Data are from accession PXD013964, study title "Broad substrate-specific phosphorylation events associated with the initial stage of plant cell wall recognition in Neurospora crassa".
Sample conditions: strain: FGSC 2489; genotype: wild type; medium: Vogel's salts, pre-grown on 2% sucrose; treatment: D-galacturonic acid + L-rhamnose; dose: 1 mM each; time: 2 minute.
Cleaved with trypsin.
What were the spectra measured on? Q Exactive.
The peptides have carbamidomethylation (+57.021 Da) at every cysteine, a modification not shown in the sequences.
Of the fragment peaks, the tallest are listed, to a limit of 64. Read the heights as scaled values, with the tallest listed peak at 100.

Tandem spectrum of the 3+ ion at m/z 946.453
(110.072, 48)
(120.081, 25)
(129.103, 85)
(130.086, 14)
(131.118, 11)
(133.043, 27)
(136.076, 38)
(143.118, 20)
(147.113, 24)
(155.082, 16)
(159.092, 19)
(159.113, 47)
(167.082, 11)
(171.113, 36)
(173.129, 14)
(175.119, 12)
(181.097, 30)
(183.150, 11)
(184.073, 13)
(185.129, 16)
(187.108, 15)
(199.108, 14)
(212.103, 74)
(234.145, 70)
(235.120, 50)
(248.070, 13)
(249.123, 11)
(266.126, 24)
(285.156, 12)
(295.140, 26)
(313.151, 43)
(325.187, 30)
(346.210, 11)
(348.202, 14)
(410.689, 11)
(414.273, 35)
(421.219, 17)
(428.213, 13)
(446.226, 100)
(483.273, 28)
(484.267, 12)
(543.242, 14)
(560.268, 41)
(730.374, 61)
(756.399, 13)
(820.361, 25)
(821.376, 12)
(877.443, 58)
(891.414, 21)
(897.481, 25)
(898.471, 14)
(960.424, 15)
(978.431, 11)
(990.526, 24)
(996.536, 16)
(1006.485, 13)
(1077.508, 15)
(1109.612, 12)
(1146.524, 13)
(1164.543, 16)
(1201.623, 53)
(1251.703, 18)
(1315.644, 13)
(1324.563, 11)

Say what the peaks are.
147.113 (y1); 234.145 (y2); 446.226 (y4); 560.268 (y5); 730.374 (y7); 877.443 (y8); 990.526 (y9); 1201.623 (y11); 187.108 (b2); 421.219 (b4); 1077.508 (b10); 1164.543 (b11); 129.103 (y1-H2O); 130.086 (y1-NH3); 428.213 (y4-H2O); 543.242 (y5-NH3); 1146.524 (b11-H2O); 159.113 (a2); 143.118 (int. IG-CO); 171.113 (int. IG); 181.097 (int. PT-H2O); 199.108 (int. PT); 212.103 (int. NP); 235.120 (int. PH); 248.070 (int. SC); 285.156 (int. GLN); 295.140 (int. PTN-H2O); 313.151 (int. PTN); 325.187 (int. PNL); 348.202 (int. PHI); 110.072 (imm H); 120.081 (imm F); 133.043 (imm C(cam)); 159.092 (imm W)

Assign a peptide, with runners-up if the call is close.
SVPHIGWNDASCPTNPNLFGLNPDSK
Match probability: 99%
Runners-up: none

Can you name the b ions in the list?
b2, b4, b10 and b11.